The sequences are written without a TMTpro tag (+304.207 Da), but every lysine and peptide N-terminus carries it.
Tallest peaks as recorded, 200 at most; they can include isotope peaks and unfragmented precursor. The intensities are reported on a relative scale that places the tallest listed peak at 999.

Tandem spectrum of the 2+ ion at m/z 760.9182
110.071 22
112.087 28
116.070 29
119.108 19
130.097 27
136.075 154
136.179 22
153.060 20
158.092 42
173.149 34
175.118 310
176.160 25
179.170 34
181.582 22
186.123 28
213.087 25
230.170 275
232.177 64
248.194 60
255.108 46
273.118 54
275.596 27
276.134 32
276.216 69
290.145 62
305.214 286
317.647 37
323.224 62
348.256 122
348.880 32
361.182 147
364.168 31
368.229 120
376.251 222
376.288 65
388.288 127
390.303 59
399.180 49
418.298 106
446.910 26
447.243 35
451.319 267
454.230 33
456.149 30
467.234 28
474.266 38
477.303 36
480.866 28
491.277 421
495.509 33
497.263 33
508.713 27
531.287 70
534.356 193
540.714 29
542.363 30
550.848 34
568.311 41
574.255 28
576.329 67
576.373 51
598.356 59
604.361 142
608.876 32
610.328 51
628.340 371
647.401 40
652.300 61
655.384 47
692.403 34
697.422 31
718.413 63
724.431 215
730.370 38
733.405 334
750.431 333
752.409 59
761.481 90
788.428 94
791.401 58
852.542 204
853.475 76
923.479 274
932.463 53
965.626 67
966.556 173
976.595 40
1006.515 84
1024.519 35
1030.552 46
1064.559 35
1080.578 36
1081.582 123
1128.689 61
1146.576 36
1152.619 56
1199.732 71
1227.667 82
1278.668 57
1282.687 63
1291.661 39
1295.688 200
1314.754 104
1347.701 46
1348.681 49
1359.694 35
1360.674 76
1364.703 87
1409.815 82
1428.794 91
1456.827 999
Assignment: ADLEW(+3.99)M(+15.99)K
Estimated confidence: 90%
Lower-ranked matches: none found
PTMs: oxidation to kynurenine on W5 and oxidation on M6
Chemical formula: C55[13C]14H111N11[15N]4O20S
Theoretical neutral mass: 1519.8202 Da
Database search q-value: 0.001
Protein match: Nebulin (Neb, A0A571BF58)
Location: 3624-3630
Protein's organism: Mus musculus
Precursor neutral mass: 1519.822 Da
Residues the ladder does not order: none
Explained peaks: y(1) = 451.319, y(2) = 598.356, y(3) = 788.428, y(5) = 1030.552, b(1) = 376.251, b(2) = 491.277, b(3) = 604.361, b(4) = 733.405, b(5) = 923.479, y(2)-CH4SO = 534.356, y(3)-CH4SO = 724.431, y(4)-CH4SO = 853.475, y(5)-CH4SO = 966.556, y(6)-CH4SO = 1081.582, b(6)-CH4SO = 1006.515, a(1) = 348.256, a(3) = 576.373, prec-NH3²⁺ = 752.409, tag ion = 305.214

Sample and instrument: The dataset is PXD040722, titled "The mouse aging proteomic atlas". Sampled organism(s): Mus musculus. Recorded for this sample: strain: C57BL/6J; genotype: wild type; mixed in run: ages 6, 15, 24 and 30 months. Proteolytic enzyme: trypsin. Instrument used: Orbitrap Fusion Lumos.